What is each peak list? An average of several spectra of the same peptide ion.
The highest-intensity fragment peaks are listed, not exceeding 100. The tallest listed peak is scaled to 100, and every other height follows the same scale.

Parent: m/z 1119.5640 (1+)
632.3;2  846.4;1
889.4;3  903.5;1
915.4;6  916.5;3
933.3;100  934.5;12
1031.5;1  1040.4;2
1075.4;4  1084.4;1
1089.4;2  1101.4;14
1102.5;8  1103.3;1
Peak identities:
933.3 y8
1101.4 parent-H2O
Proposed peptides:
- ADSITSQLER (prob. 90%)
Elemental formula: C45H78N14O19
Share of listed intensity explained: 71%
Backbone bonds with an ion: 1 of 9
From protein: Small ribosomal subunit protein uS3 (rpsC, P0A7V3)
Protein positions: 117-126
Protein's organism: Escherichia coli
Stretches of unproven order: A1-D2, S3-R10

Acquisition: The sample was sourced from Escherichia coli. Which fragmentation method? CID. Expect fragment mass errors of up to 0.5 m/z.